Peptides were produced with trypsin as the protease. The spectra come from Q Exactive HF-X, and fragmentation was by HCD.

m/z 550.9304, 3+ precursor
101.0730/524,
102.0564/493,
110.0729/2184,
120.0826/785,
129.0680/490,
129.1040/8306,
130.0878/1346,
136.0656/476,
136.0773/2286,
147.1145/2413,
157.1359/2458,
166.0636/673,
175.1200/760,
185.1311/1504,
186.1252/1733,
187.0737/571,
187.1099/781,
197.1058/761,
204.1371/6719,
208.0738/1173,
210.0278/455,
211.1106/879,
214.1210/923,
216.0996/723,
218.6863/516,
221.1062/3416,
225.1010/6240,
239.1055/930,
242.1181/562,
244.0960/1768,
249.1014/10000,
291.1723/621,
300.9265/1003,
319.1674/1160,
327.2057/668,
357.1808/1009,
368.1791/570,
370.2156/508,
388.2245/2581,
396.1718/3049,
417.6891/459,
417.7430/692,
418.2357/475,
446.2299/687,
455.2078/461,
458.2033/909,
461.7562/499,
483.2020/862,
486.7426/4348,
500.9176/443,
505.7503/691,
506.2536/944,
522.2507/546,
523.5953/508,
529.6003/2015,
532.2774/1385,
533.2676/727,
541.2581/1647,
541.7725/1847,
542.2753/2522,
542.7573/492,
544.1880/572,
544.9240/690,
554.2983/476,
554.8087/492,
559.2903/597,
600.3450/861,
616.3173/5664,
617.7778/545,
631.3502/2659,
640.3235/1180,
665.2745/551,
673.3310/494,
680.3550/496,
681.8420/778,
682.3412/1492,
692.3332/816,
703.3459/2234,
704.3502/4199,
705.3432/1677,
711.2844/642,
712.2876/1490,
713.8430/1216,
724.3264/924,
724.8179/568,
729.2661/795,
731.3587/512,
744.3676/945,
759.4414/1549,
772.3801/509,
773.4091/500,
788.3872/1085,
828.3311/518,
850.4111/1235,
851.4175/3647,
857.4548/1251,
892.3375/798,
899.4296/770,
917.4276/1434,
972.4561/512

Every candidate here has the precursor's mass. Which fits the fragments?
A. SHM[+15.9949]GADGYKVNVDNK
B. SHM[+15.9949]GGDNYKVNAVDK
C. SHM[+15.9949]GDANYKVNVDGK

Answer: C
Series b and y, matched ions: 4 for A, 4 for B and 16 for C.

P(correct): 0.99
Annotation: 147.11: y(1), 204.14: y(2), 319.17: y(3), 418.24: y(4), 532.28: y(5), 631.35: y(6), 759.44: y(7), 461.76: y(8)++, 554.30: y(10)++, 640.32: y(12)++, 713.84: y(13)++, 225.10: b(2), 544.19: b(5), 729.27: b(7), 892.34: b(8), 724.33: b(13)++, 129.10: y(1)-H2O, 130.09: y(1)-NH3, 186.13: y(2)-H2O, 187.11: y(2)-NH3, 681.84: y(13)-CH4SO++, 665.27: b(7)-CH4SO, 828.33: b(8)-CH4SO, 197.11: a(2), 544.92: prec-H2O+++, 244.10: int(GDA), 110.07: H immonium, 136.08: Y immonium